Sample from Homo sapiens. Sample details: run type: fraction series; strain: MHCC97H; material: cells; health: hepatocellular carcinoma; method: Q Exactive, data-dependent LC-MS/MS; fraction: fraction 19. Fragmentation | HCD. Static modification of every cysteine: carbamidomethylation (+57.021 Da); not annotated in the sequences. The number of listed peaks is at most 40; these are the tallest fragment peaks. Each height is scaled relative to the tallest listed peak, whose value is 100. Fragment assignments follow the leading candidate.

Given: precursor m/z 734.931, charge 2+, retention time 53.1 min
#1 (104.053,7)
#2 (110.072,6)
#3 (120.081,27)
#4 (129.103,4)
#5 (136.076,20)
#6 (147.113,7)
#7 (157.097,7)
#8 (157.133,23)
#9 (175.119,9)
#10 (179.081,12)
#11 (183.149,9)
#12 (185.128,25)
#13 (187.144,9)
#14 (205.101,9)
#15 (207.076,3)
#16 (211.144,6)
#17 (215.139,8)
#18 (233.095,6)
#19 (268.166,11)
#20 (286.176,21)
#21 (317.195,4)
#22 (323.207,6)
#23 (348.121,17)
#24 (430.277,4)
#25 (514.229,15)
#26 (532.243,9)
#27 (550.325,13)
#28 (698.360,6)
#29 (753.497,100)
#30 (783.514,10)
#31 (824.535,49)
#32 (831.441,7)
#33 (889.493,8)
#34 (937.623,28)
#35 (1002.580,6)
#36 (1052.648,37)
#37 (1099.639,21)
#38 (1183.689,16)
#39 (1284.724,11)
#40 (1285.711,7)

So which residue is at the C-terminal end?
Arginine, written R.

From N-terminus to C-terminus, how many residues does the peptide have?
Peptide length = 14 residues.

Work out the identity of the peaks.
y1 +R 175.119 | y3 +AA 317.195 | y4 +L 430.277 | y7 +PLL 753.497 | y8 +A 824.535 | y9 +L 937.623 | y10 +D 1052.648 | y11 +M 1183.689 | y12 +T 1284.724 | b2 +AL 185.128 | b3 +T 286.176 | b5 +MD 532.243 | b3-H2O 268.166 | b5-H2O 514.229 | b7-H2O 698.360 | a2 157.133 | int(PL-CO) 183.149 | int(LT-CO) 187.144 | int(TM-CO) 205.101 | int(PL) 211.144 | int(LT) 215.139 | int(TM) 233.095 | int(TMD) 348.121 | immonium M 104.053

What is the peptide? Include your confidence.
ALTMDLAPLLLAAR (very strong)

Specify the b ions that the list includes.
b2, b3 and b5.

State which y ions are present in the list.
y1, y3, y4, y7, y8, y9, y10, y11 and y12.

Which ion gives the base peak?
The ion observed at m/z 753.497 is y7. It represents the last 7 residues (PLLLAAR), charge 1+.

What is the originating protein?
UPF0598 protein C8orf82 (C8orf82, Q6P1X6), residues 201 to 214.